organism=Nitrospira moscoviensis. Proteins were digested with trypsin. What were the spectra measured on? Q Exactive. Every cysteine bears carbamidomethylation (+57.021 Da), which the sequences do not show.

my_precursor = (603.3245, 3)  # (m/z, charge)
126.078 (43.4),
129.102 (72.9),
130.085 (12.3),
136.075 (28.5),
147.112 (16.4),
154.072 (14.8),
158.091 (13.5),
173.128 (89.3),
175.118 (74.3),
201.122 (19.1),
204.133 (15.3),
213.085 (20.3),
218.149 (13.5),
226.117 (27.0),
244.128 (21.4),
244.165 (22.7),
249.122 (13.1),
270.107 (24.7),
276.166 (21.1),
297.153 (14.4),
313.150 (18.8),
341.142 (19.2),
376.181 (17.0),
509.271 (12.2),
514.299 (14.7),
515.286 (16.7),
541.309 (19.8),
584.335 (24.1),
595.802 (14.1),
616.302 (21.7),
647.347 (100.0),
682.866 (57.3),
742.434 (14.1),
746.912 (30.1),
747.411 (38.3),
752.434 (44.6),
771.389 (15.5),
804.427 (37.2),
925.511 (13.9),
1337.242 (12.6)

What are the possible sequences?
SLDKAPDRPIVPESQR
Assignment confidence: firm

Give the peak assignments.
y1+	175.118
y5+	616.302
y8+	925.511
y9++	541.309
y11++	647.347
y12++	682.866
y13++	746.912
y14++	804.427
b2+	201.122
b5+	515.286
y1-NH3+	158.091
a2+	173.128
int. PD	213.085
int. DK	244.128
y13++ isotope	747.411

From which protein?
D-glycero-beta-D-manno-heptose 1-phosphate adenylyltransferase (rfaEb, A0A0K2GK64), residues 65 to 80.

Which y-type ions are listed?
y1, y5, y8, y9, y11, y12, y13 and y14.

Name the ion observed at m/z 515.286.
Ion b5+ is the peak at m/z 515.286: the first 5 residues (SLDKA), charge 1+.

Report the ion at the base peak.
The peak at m/z 647.347 is assigned to y11++, which represents the last 11 residues (PDRPIVPESQR), charge 2+.